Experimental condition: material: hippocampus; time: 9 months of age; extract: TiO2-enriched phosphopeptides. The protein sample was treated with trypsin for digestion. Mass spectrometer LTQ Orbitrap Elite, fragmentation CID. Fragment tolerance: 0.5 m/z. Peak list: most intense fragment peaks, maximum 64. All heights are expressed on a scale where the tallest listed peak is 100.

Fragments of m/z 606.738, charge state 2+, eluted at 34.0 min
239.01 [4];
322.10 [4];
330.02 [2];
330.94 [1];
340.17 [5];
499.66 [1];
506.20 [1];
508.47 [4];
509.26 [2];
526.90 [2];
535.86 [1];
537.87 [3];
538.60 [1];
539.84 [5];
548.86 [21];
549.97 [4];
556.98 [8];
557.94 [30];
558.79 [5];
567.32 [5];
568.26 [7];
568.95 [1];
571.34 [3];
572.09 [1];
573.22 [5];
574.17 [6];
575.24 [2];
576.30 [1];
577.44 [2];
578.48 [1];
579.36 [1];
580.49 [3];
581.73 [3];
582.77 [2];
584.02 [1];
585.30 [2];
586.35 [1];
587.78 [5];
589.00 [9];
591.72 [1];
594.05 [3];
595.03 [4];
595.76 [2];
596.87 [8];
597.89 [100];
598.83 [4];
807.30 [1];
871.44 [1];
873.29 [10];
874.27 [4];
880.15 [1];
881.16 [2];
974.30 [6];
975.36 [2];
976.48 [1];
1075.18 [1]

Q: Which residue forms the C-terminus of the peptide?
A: R, arginine.

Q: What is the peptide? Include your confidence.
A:
  GT[+79.9663]TDLAGY[+79.9663]VR (highly likely, 90%)
  GTT[+79.9663]DLAGY[+79.9663]VR (less likely, 5%)

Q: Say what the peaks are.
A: 597.89: precursor-H2O²⁺, 557.94: precursor-H3PO4²⁺, 873.29: y7, 568.26: b5, 574.17: y4, 974.30: y8, 340.17: b3, 239.01: b2, 874.27: y7 M+1, 322.10: b3-H2O, 575.24: y4 M+1, 975.36: y8 M+1

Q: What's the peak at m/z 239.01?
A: At m/z 239.01: b2, corresponding to the first 2 residues (GT), charge 1+.

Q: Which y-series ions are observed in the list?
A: y4, y7 and y8.

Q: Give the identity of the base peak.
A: At m/z 597.89: precursor-H2O²⁺, corresponding to the whole peptide after loss of water.